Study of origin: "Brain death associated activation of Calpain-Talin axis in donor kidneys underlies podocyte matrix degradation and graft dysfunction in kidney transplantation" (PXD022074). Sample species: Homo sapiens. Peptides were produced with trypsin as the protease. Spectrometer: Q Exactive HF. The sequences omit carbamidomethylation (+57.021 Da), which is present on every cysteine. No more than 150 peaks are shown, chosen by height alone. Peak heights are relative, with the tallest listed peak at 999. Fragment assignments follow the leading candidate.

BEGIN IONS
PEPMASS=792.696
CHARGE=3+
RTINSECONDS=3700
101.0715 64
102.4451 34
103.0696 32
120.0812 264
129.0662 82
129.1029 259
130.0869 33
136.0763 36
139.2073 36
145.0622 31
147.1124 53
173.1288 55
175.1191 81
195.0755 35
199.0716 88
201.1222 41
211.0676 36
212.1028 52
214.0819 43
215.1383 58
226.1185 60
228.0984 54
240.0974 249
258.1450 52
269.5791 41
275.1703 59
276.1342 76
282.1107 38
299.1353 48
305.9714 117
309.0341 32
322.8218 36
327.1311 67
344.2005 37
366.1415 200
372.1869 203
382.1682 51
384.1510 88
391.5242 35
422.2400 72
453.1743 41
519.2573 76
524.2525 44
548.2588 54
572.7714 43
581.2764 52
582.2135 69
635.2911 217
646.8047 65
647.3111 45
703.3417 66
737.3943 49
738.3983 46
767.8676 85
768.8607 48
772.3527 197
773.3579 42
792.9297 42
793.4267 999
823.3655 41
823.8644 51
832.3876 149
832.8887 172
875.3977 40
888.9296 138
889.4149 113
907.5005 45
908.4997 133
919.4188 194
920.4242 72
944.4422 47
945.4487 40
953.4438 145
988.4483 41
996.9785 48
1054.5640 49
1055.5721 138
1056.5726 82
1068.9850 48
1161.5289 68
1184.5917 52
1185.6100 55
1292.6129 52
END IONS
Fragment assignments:
m/z 120.0812: Imm-F
m/z 240.0974: b2
m/z 635.2911: y5
m/z 366.1415: b4-H2O
m/z 772.3527: y6
m/z 919.4188: y7
m/z 832.8887: y13^2 iso1
m/z 832.3876: y13^2
m/z 953.4438: y15^2
m/z 888.9296: y14^2
m/z 384.1510: b4
m/z 767.8676: y12^2
m/z 175.1191: y1
m/z 920.4242: y7 iso1
m/z 582.2135: b6-H2O
m/z 327.1311: b3
m/z 703.3417: y11^2
m/z 646.8047: y10^2
m/z 101.0715: Imm-Q
m/z 548.2588: y4
m/z 212.1028: a2
m/z 1292.6129: y10
m/z 581.2764: y9^2
m/z 823.8644: y13-NH3^2
m/z 1068.9850: y18^2
m/z 299.1353: a3
m/z 996.9785: y16^2
m/z 944.4422: y15-H2O^2
m/z 647.3111: y10^2 iso1
m/z 524.2525: y8^2
m/z 572.7714: y9-NH3^2
m/z 773.3579: y6 iso1
m/z 453.1743: b5-H2O
m/z 988.4483: y16-NH3^2
m/z 145.0622: internal SG
Plausible peptides:
1) (pyro)-QQSGSELEELMNKFHSMNQR (99%)
Elemental formula: C98H154N30O35S2
Protein match: Epidermal growth factor receptor kinase substrate 8-like protein 2 (EPS8L2, Q9H6S3)
Protein positions: 691-710
Organism: Homo sapiens
Residues the ladder does not order: Q1-Q2, M17-Q19